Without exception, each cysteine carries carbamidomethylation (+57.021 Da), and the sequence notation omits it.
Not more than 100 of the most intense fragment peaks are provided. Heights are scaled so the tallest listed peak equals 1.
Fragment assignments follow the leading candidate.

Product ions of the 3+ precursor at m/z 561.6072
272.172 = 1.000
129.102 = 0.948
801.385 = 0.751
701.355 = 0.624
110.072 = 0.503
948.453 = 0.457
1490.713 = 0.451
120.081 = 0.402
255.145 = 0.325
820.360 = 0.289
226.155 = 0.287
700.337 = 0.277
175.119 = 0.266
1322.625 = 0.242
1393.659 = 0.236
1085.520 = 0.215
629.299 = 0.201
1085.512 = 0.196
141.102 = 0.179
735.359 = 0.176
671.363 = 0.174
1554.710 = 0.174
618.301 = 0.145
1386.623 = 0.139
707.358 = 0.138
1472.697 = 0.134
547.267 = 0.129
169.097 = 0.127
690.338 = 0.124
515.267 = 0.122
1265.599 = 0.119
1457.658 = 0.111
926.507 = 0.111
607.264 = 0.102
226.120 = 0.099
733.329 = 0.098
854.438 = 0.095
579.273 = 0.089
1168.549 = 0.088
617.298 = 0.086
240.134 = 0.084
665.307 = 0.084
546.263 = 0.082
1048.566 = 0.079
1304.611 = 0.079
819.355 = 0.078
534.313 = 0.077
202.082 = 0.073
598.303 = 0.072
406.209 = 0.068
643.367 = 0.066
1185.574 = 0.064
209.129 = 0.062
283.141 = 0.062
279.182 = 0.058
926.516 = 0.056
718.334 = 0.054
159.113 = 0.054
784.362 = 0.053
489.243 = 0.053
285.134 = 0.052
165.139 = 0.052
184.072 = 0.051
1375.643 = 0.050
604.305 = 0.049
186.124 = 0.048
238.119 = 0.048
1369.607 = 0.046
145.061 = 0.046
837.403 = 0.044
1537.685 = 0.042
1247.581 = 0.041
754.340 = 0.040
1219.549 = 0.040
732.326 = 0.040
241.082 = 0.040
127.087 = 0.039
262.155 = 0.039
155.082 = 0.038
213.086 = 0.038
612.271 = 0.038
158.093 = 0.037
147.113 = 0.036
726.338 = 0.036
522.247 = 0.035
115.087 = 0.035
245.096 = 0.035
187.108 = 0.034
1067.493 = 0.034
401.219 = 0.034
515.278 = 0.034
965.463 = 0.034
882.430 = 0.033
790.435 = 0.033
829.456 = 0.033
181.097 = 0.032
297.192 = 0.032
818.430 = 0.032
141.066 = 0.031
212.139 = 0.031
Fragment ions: 175.119 y1; 272.172 y2; 401.219 y3; 629.299 y5; 700.337 y6; 801.385 y7; 948.453 y8; 1085.512 y9; 665.307 y11++; 1386.623 y12; 1457.658 y13; 1554.710 y14; 226.155 b2; 297.192 b3; 598.303 b6; 735.359 b7; 882.430 b8; 1168.549 b11; 158.093 y1-NH3; 255.145 y2-NH3; 612.271 y5-NH3; 784.362 y7-NH3; 1067.493 y9-H2O; 1265.599 y11-CH4SO; 1322.625 y12-CH4SO; 1369.607 y12-NH3; 1393.659 y13-CH4SO; 1490.713 y14-CH4SO; 1537.685 y14-NH3; 209.129 b2-NH3; 279.182 b3-H2O; 169.097 b4-NH3++; 671.363 b7-CH4SO; 718.334 b7-NH3; 818.430 b8-CH4SO; 965.463 b9-H2O; 854.438 a8; 127.087 GP-CO internal; 155.082 GP internal; 226.120 PAG internal; 245.096 PM[Oxidation] internal; 285.134 HF internal; 607.264 PAGPM[Oxidation]H internal; 110.072 imm(H); 120.081 imm(F)
Plausible peptides:
  KPAGPM[Oxidation]HFTANNEPR - high
PTMs: oxidation on M6; Precursor mass error: +0.2 ppm; Neutral mass: 1681.800 Da; Residues whose order the peaks leave open: P5-M6

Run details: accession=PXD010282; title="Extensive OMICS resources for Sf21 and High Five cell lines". Organisms in this study: Spodoptera frugiperda and Trichoplusia ni. Sample conditions: strain: Sf21; material: cells; extract: tryptic peptides, high pH reversed-phase prefractionated; method: MaxQuant Andromeda peak list, HCD FTMS. The enzyme used for digestion was trypsin. Note that fragments of known charge are reported as if singly charged.